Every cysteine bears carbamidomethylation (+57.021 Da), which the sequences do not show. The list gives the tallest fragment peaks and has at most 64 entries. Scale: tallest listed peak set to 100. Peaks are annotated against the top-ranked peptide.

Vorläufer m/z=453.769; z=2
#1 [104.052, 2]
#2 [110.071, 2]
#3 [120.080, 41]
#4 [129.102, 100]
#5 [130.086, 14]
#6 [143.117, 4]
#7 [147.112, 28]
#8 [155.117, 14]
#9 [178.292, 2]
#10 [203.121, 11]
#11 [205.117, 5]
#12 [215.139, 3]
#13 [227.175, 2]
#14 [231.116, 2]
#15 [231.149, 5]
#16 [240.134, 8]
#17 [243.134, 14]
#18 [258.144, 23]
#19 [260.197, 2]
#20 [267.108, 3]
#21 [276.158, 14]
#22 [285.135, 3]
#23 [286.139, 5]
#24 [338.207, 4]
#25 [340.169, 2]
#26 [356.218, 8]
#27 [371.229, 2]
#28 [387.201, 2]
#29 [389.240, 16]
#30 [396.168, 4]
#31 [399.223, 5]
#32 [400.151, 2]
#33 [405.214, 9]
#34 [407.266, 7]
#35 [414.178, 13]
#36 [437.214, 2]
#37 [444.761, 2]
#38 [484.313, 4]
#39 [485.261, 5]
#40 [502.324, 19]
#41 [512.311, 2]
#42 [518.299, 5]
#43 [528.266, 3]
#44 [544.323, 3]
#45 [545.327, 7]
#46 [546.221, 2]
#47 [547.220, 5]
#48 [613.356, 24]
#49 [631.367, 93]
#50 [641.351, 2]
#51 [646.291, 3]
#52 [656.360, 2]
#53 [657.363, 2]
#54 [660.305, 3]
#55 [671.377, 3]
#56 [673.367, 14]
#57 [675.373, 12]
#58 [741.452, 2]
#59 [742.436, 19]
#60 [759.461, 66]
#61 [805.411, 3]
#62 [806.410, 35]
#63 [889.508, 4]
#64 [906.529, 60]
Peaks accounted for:
y1-H2O	129.102
y1-NH3	130.086
y1	147.112
y2-H2O	258.144
y2	276.158
internal LLE-H2O	338.207
internal LLE	356.218
y3-H2O	371.229
b3-H2O	387.201
y3	389.240
b3	405.214
parent-H2O(2+)	444.761
y4-H2O	484.313
y4	502.324
b4	518.299
y5-NH3	613.356
parent	906.529
Match: LYQLLEK (about even, 55%); or FKELELK (less likely, 10%)

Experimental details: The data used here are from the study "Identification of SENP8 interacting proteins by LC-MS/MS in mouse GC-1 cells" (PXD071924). The material is from Mus musculus. Sample details: strain: GC-1 spermatogonial cell line; material: cell lysate; extract: anti-Flag immunoprecipitation, in-gel digest. The digesting enzyme was trypsin. Instrument: Orbitrap Fusion Lumos. The peak lists were processed by MaxQuant, which moves fragments of known charge to their 1+ m/z.